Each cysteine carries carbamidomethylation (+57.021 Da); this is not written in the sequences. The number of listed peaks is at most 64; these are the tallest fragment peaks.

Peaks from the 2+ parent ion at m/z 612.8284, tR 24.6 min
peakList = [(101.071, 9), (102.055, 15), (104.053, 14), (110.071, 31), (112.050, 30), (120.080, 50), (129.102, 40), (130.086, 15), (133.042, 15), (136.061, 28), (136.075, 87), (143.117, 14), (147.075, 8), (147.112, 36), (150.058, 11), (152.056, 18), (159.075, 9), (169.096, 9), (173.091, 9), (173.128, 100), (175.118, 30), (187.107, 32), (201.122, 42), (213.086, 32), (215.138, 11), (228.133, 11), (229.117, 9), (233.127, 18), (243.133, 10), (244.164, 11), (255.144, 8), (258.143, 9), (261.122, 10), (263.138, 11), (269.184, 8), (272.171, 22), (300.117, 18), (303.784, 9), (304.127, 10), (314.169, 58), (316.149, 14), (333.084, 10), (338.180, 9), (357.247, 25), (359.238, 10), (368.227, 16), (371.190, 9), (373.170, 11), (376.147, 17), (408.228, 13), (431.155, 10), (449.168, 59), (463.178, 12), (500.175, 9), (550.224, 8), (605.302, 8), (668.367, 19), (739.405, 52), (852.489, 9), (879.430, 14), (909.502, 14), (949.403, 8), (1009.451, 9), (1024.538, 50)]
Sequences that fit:
- SLDGLASSHPIK	very strong, 99%
Formula: C53H89N15O18
Intensity explained: 34%
Backbone bonds with an ion: 7 of 11
Protein: Aminopeptidase (LOC116295370, A0A6P8I2F1)
Measured neutral mass: 1223.642 Da
Termini: one end was not made by the enzyme
Residues whose order the peaks leave open: S1-L2, S7-H9, P10-I11
Annotation: a2 (173.128), y7 (739.405), y10 (1024.538), b2 (201.122), y1-H2O (129.102), y1 (147.112), immonium H (110.071), y3 (357.247), y6 (668.367), y1-NH3 (130.086), y9 (909.502), b3 (316.149), b4 (373.170), y8 (852.489)

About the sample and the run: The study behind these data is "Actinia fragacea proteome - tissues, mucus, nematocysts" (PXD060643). Taxon: Actinia fragacea. Experimental condition: extract: SDT buffer protein extract, trypsin digest. The sample was digested using trypsin. Which instrument and fragmentation? Q Exactive HF and HCD.